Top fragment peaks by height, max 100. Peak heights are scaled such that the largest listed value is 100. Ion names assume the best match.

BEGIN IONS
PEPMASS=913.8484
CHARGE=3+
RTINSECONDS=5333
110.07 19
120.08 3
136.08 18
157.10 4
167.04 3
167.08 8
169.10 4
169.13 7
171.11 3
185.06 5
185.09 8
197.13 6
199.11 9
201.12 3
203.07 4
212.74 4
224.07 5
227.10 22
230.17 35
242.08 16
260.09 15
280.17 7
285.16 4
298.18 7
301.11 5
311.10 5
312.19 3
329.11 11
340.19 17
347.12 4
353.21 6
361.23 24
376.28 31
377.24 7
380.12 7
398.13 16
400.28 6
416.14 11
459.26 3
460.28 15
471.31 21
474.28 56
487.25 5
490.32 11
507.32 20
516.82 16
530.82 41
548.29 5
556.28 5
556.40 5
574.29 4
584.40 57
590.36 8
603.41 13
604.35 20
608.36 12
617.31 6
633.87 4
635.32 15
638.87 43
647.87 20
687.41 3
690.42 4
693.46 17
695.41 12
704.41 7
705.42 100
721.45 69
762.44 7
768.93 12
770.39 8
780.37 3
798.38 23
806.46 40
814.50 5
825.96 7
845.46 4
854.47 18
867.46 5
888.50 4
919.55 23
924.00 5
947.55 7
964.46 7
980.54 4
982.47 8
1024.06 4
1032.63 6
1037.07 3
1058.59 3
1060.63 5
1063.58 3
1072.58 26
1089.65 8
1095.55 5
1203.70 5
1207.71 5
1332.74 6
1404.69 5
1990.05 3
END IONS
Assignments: y4 705.42 | b5 721.45 | b4 584.40 | b7²⁺ 474.28 | b10-H2O²⁺ 638.87 | b8²⁺ 530.82 | y5 806.46 | cleaved tag 230.17 | y1 376.28 | b5²⁺ 361.23 | y6 919.55 | int(PE) 227.10 | b3 471.31 | b10²⁺ 647.87 | b9²⁺ 604.35 | y2 507.32 | imm H 110.07 | b14²⁺ 854.47 | a5 693.46 | int(PEL) 340.19 | y7²⁺ 516.82 | y6²⁺ 460.28 | y3 608.36 | b11-H2O²⁺ 695.41 | b12²⁺ 768.93 | int(TP) 199.11 | y3-H2O 590.36 | y8 1089.65 | b13²⁺ 825.96 | b11²⁺ 704.41 | b7 947.55 | y7 1032.63 | b2 400.28 | y10 1332.74 | y4²⁺ 353.21 | b8 1060.63 | a4 556.40 | int(PELF) 487.25 | b9 1207.71 | int(ENG) 301.11 | y9 1203.70 | int(PELFS) 574.29 | int(NGL) 285.16 | y14-NH3²⁺ 888.50 | b14-H2O²⁺ 845.46 | imm F 120.08 | int(GL) 171.11 | int(LTP) 312.19 | y4-H2O 687.41 | int(SI) 201.12
Leading candidate: (+229.16)-GIALHPELFSIENGLLTPTMK(+229.16)
How sure: secure, 99%
Formula: C120[13C]8H209N27[15N]2O34S
Matched intensity: 70%
Cleavages seen: 18 of 20
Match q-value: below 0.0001

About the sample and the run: The analysed material came from Equus caballus. Sample conditions: strain: Warmblood; material: gluteus medius muscle; mixed groups: myofibrillar myopathy and control horses in one TMT10 set; extract: RIPA buffer protein extract, tryptic peptides. The protein sample was treated with trypsin for digestion. Tandem mass spectra were obtained on Q Exactive HF.